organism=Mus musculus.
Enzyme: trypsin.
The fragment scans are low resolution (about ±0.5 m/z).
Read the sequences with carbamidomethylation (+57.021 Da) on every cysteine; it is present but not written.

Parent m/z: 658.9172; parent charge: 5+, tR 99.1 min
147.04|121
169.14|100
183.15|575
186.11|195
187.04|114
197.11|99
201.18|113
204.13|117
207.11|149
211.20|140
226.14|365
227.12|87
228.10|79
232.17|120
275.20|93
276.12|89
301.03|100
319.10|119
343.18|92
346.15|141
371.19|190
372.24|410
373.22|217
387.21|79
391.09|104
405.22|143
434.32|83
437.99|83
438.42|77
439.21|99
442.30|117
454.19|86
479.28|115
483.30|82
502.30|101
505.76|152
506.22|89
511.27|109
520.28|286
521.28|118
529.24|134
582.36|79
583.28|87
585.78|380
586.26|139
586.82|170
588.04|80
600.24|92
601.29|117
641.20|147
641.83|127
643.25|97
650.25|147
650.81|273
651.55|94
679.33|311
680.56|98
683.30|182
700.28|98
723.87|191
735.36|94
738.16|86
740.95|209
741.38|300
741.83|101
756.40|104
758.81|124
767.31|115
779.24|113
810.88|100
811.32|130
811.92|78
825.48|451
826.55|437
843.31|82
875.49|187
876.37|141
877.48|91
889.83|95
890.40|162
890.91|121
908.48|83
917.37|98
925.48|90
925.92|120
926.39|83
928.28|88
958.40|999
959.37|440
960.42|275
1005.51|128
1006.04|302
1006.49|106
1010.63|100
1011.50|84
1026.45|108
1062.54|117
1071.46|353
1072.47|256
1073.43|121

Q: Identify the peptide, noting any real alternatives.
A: KLYDYCDIPLCASASSFECGKPQVEPKK
Estimated probability: 0.99
Other contenders: n/a

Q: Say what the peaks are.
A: y1 at 147.04, y2 at 275.20, y3 at 372.24, b3-H2O at 387.21, b3 at 405.22, y4-H2O at 483.30, b4-H2O at 502.30, b4 at 520.28, b4 13C at 521.28, y5-H2O at 582.36, y10^2 at 585.78, b5 at 683.30, y14^2 at 810.88, y7 at 825.48, b6 at 843.31, y16^2 at 889.83, y17^2 at 925.48, b7 at 958.40, b7 13C at 959.37, y18^2 at 1005.51, y9 at 1010.63, b8 at 1071.46, b8 13C at 1072.47

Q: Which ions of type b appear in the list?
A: b3, b4, b5, b6, b7 and b8.

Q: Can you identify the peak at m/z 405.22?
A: The signal at m/z 405.22 is annotated b3: the first 3 residues (KLY), charge 1+.